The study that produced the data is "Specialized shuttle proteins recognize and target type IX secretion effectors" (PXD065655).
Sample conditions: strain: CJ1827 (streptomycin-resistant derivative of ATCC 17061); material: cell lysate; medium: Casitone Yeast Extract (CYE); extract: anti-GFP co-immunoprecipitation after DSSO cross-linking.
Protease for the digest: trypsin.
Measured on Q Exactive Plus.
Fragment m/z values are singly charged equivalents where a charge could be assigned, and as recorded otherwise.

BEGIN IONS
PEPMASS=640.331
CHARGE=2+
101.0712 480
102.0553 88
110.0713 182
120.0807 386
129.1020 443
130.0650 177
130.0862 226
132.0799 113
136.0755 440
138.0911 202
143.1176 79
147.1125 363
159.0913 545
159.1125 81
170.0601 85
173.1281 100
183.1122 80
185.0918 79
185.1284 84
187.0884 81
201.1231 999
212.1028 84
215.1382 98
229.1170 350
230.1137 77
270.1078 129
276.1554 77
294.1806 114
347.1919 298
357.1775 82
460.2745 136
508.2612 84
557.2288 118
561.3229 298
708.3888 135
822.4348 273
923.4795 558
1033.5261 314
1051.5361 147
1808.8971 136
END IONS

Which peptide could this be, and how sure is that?
1) DLQTNFTIAEK [secure]

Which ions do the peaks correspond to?
  101.0712 Q immonium
  102.0553 E immonium
  120.0807 F immonium
  129.1020 y1-H2O
  130.0862 y1-NH3
  147.1125 y1
  185.1284 internal-IA
  201.1231 a2
  212.1028 internal-QT-H2O
  215.1382 internal-TI
  229.1170 b2
  230.1137 internal-QT
  276.1554 y2
  347.1919 y3
  357.1775 b3
  460.2745 y4
  561.3229 y5
  708.3888 y6
  822.4348 y7
  923.4795 y8
  1033.5261 y9-H2O
  1051.5361 y9

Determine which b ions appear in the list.
b2 and b3.

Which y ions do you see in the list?
y1, y2, y3, y4, y5, y6, y7, y8 and y9.